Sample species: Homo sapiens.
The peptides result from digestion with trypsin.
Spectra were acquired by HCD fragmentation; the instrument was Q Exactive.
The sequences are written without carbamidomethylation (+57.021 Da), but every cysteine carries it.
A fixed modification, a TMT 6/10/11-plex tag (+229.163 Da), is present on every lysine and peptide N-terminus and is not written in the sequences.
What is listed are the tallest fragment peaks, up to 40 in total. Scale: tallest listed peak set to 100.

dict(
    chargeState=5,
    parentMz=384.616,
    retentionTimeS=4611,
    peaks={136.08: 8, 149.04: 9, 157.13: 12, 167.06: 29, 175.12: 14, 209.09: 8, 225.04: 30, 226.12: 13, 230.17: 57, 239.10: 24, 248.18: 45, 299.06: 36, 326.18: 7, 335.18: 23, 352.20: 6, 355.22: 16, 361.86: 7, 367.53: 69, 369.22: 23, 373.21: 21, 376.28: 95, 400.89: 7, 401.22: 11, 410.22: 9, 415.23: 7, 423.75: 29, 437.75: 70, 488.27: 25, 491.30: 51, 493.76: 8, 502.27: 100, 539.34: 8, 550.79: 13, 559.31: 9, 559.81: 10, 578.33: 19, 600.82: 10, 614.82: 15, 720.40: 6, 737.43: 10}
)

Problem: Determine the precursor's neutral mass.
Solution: It comes to 1918.044 Da, via (m/z − 1.00728) × 5.

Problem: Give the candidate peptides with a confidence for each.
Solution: {"DRVHHEPQLSDK": "99%"}

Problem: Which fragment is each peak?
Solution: 502.27 is b6++; 376.28 is y1+; 437.75 is b5++; 367.53 is b7+++; 230.17 is whole tag; 491.30 is y2+; 369.22 is b4++; 335.18 is b6+++; 578.33 is y3+; 614.82 is b8++; 226.12 is int. PQ; 550.79 is b7++; 737.43 is b4+; 410.22 is b8+++; 493.76 is b6-NH3++; 720.40 is b4-NH3+

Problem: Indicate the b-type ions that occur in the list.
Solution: b4, b5, b6, b7 and b8.